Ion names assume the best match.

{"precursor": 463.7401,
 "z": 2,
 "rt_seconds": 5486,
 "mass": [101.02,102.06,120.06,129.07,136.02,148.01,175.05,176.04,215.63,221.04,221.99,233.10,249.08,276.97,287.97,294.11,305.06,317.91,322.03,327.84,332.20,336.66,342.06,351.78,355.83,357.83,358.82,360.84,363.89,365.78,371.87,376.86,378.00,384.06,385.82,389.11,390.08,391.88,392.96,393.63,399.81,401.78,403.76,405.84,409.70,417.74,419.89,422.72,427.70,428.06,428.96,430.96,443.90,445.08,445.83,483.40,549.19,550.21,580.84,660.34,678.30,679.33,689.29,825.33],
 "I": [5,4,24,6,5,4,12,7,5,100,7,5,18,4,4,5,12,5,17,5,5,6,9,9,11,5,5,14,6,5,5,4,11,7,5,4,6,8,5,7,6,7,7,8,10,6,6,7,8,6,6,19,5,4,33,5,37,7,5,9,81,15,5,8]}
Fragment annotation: imm F = 120.06; y(1) = 175.05; a(2) = 221.04; b(2) = 249.08; y(2)-NH3 = 305.06; y(2) = 322.03; b(3) = 378.00; y(4) = 549.19; y(4) M+1 = 550.21; y(5)-H2O = 660.34; y(5) = 678.30; y(5) M+1 = 679.33; y(6) = 825.33
Suggested sequence: TFENIFR, fairly high, 95%
Modified residues: none
Calculated monoisotopic mass: 925.4658 Da
Precursor error: -0.1 ppm
Cleavages seen: 5 of 6
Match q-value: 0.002
Protein: Phosphoribulokinase, chromosomal (cfxP, P19923)
Residues: 24-30
Organism: Cupriavidus necator
Order not shown by the fragments: N4-I5

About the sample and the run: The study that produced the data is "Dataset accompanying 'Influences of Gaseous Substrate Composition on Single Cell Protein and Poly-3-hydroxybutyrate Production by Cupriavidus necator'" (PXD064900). The biological source of the sample is Cupriavidus necator H16. Sample conditions: strain: H16 (ATCC 17699); material: cell pellet; medium: defined minimal medium DSM 55 modified. Protein cleavage by trypsin. Mass spectrometer: Orbitrap Fusion Lumos. Fragment m/z values are accurate only to about 0.5.